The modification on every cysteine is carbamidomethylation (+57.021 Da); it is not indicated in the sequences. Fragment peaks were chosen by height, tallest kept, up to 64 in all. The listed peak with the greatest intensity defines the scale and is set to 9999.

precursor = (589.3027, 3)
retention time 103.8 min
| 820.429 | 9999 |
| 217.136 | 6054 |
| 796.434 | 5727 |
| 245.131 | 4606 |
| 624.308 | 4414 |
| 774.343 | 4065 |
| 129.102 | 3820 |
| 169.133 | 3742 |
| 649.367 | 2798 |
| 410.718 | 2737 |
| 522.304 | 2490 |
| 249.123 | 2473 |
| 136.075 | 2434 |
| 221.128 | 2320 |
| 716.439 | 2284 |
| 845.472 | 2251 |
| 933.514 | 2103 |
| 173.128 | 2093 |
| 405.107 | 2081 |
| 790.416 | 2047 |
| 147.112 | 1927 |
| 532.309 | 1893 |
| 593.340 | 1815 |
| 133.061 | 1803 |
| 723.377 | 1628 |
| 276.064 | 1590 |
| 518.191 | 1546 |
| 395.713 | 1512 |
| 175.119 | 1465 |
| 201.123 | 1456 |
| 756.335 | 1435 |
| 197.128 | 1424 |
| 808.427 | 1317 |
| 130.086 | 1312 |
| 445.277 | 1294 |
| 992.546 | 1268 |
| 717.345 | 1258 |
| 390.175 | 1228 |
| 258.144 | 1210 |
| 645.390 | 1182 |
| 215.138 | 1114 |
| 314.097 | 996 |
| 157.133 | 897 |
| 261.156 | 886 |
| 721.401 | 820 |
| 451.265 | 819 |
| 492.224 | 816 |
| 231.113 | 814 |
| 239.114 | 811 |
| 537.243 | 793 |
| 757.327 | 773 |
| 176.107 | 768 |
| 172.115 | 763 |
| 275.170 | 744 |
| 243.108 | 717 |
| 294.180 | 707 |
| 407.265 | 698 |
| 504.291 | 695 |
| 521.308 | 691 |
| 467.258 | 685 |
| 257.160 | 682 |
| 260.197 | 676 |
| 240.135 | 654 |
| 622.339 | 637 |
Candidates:
- DCEIKQPVFGANFIK	0.99
Mass error: -0.4 ppm; From protein: WW domain-binding protein 2 (Wbp2, P97765); Taxon: Mus musculus; Neutral mass: 1764.886 Da; Stretches of unproven order: D1-C2, K5-Q6, P7-V8, G10-A11
Fragment assignments: 129.10: y_1-H2O; 130.09: y_1-NH3; 147.11: y_1; 243.11: internal GAN; 260.20: y_2; 261.16: y_4++; 276.06: b_2; 390.18: internal FGAN; 405.11: b_3; 407.27: y_3; 518.19: b_4; 521.31: y_4; 649.37: y_6; 756.34: b_6-H2O; 774.34: b_6; 796.43: y_7; 992.55: y_9

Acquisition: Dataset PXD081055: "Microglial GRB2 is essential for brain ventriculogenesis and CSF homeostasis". Sample: Mus musculus. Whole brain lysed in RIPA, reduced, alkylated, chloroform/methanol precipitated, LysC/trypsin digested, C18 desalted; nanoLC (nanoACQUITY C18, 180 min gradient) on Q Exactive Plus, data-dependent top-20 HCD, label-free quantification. Protease used: trypsin. Fragment spectra were generated by HCD and measured on Q Exactive Plus.